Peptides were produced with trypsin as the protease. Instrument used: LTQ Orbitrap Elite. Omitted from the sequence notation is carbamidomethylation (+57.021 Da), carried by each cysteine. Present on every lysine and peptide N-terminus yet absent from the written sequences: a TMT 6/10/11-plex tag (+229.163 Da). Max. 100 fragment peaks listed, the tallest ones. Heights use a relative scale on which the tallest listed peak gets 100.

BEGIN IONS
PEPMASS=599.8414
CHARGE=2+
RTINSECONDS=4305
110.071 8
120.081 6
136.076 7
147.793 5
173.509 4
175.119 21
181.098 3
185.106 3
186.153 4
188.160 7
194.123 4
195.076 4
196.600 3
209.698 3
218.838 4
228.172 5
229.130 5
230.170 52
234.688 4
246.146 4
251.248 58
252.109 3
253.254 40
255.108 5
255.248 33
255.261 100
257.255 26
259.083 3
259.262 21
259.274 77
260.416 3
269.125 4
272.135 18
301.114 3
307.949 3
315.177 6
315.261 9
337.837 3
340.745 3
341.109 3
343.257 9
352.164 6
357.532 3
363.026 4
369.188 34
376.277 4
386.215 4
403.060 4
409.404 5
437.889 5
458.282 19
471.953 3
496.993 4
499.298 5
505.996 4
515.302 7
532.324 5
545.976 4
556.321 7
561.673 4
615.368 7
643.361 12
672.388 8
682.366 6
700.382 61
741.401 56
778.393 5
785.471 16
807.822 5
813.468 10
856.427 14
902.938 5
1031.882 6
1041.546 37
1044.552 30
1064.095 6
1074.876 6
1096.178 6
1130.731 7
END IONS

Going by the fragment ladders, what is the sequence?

Precursor at m/z 599.8414 and 2+, hence neutral mass 1197.668 Da.

Beginning at water plus a proton (19.018), read the y ions from the C-terminus:
y1 175.119: +156.101 = R
y3 386.215: +211.096 = a gap (could be N + P, in either order)
y4 499.298: +113.083 = L/I
y5 556.321: +57.023 = G
y7 741.401: +185.080 = a gap (could be A + N, or G + Q, in either order)
y8 856.427: +115.026 = D
Step from the last y ion to MH+: 342.25 = L/I with the terminal +229.16

Stepping through the b ions from the N-terminus, beginning from a proton (1.007):
b1 343.257: +342.250 = L/I with the terminal +229.16
b2 458.282: +115.025 = D
b3 515.302: +57.020 = G
b4 643.361: +128.059 = Q
b5 700.382: +57.021 = G
b6 813.468: +113.086 = L/I
Whole peptide (MH+, less water) minus the last b ion: 367.20 = unidentified residues

The steps fix LDGQGL{211.096}R, where a mass stands for residues that they leave open. Any L could be I.

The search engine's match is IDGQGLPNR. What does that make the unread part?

- PN: calculated 211.096, observed 211.096
Whole peptide: calculated 1197.667 Da, measured 1197.668.

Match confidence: 0.99
Ion assignments: y1 = 175.119 | cleaved tag = 230.170 | y2-NH3 = 272.135 | int. DGQ = 301.114 | a1 = 315.261 | b1 = 343.257 | y3-NH3 = 369.188 | y3 = 386.215 | b2 = 458.282 | y4 = 499.298 | b3 = 515.302 | y5 = 556.321 | a4 = 615.368 | b4 = 643.361 | a5 = 672.388 | b5-H2O = 682.366 | b5 = 700.382 | y7 = 741.401 | a6 = 785.471 | b6 = 813.468 | y8 = 856.427